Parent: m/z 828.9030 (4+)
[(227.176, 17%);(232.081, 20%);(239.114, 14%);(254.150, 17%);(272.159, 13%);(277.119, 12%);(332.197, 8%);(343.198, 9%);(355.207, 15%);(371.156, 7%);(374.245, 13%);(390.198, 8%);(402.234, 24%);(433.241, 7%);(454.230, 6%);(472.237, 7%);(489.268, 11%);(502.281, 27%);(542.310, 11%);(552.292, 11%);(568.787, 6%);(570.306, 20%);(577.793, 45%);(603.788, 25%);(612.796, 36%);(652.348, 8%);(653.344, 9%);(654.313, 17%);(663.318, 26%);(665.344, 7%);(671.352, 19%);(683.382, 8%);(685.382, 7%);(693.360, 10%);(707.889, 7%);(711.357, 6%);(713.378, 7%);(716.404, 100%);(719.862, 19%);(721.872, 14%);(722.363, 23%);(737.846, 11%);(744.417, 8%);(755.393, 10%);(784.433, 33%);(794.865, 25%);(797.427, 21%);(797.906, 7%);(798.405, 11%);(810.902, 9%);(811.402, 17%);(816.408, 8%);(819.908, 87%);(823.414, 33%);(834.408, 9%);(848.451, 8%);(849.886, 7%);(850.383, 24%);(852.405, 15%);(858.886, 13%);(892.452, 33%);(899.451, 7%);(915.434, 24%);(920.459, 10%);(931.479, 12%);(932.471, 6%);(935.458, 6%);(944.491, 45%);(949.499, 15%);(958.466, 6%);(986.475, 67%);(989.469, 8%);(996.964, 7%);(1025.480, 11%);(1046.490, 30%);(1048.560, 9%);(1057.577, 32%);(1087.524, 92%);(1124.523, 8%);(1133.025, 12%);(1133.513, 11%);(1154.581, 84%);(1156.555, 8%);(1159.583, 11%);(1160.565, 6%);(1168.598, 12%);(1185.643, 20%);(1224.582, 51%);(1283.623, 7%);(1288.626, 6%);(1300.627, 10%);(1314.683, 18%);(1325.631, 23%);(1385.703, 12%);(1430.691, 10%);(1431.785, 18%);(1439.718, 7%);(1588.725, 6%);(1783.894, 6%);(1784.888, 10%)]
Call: LTLDKNYTVGGTGYLQNADEIGHGYE(+14.02)SPGTK, probability 0.85; or something else, probability 0.15
Formula: C145H222N38O51
Monoisotopic mass: 3311.5946 Da
Precursor error: -3.5 ppm
Precursor neutral mass: 3311.583 Da
Residues the ladder does not order: L1-N6, G10-T12, A18-D19, G24-E26, P28-K31
Peak identities: 343.198 b6^2, 402.234 y4, 472.237 y5-NH3, 489.268 y5, 685.382 b6, 737.846 y14^2, 794.865 y15^2, 834.408 y8-H2O, 848.451 b7, 849.886 y16-H2O^2, 850.383 y16-NH3^2, 852.405 y8, 858.886 y16^2, 915.434 y17^2, 931.479 b8-H2O, 932.471 b8-NH3, 949.499 b8, 989.469 y9, 996.964 y18^2, 1025.480 y19^2, 1046.490 y10, 1048.560 b9, 1124.523 y22-NH3^2, 1133.025 y22^2, 1159.583 y11, 1224.582 y24-NH3^2, 1288.626 y12, 1588.725 y15

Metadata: The sample originates from Maribacter sp. MAR_2009_72. Experimental condition: strain: MAR_2009_72 (DSM 29384); material: cells; medium: HaHa_100V with 0.3 g/L casamino acids; treatment: galactose; dose: 2 g/L; time: harvest at OD600 0.25. Digestion: trypsin. Instrument: Q Exactive HF, HCD.